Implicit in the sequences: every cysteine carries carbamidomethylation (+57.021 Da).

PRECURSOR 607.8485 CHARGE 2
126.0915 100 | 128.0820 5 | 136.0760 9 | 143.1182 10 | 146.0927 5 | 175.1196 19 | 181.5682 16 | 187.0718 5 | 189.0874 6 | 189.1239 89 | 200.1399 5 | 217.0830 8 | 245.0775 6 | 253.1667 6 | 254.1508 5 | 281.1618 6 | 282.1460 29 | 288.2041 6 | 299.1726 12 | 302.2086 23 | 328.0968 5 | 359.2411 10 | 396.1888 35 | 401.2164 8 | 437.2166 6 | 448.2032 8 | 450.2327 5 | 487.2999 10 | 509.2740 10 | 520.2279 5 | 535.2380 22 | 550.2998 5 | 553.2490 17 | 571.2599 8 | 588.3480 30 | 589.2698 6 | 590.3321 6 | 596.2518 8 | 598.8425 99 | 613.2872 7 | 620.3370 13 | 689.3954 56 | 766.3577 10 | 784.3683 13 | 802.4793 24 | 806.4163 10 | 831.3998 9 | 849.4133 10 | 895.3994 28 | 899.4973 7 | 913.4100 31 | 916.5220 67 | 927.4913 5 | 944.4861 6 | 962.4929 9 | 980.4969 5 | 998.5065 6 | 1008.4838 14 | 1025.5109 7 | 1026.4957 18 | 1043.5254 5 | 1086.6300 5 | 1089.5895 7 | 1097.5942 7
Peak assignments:
- 175.12: y1
- 288.20: y2
- 359.24: y3
- 487.30: y4
- 588.35: y5
- 689.40: y6
- 802.48: y7
- 916.52: y8
- 1086.63: y9
- 299.17: b2
- 927.49: b8
- 899.50: y8-17
- 281.16: b2-18
- 282.15: b2-17
- 396.19: b3-17
- 509.27: b4-17
- 598.84: precursor-18(2+)
- 126.09: imm K(ac)-17
- 143.12: imm K(ac)
Proposed peptide: QK[Acetyl]NLTTQALR
P(correct): 99%
Molecular formula: C51H91N17O17
Monoisotopic mass: 1213.6779 Da
Precursor mass error: +3.8 ppm
Explained intensity: 51%
Backbone bonds with an ion: 9 of 9
Protein: Glutamine sensor PIB2 (PIB2, P53191)
Protein positions: 205-214
Taxon: Saccharomyces cerevisiae
Order not shown by the fragments: none

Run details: Organism of origin: Saccharomyces cerevisiae. Peptides were generated by digestion with trypsin. Instrument and fragmentation method: Orbitrap Eclipse, HCD.